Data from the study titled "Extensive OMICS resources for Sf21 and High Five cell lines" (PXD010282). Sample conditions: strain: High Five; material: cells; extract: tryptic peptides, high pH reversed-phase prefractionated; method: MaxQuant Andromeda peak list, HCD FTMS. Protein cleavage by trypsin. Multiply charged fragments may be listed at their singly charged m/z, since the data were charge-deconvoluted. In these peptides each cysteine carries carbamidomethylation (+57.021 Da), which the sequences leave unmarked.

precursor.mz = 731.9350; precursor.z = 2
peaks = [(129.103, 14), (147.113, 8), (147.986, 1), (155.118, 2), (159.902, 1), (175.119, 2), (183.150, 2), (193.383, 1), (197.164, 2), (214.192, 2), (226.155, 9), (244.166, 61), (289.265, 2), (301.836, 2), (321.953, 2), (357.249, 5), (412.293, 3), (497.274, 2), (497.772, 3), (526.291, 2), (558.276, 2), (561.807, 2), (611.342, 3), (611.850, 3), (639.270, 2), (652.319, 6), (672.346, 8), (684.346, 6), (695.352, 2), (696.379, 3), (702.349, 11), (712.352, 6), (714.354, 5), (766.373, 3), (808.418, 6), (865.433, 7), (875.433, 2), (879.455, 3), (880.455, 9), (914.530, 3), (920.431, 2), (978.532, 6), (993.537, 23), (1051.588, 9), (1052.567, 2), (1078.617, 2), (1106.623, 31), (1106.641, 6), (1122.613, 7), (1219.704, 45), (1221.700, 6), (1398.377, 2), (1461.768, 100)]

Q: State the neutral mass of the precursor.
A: By the relation M = (m/z − 1.00728) × 2, M is 1461.855 Da.

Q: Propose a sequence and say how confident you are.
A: KIVAHDSEILLPK
Certainty: very strong, 99%
Lower-ranked matches: none

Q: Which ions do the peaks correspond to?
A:
ion	m/z
y1-H2O	129.103
y1	147.113
a2	214.192
y2-H2O	226.155
y2	244.166
y3	357.249
b4	412.293
b9++	497.274
y9++	526.291
y10++	561.807
y11++	611.342
b8	880.455
y8	914.530
b9	993.537
y9	1051.588
b10	1106.623
y10	1122.613
b11	1219.704
y11	1221.700

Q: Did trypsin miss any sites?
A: Yes, 1: after K1.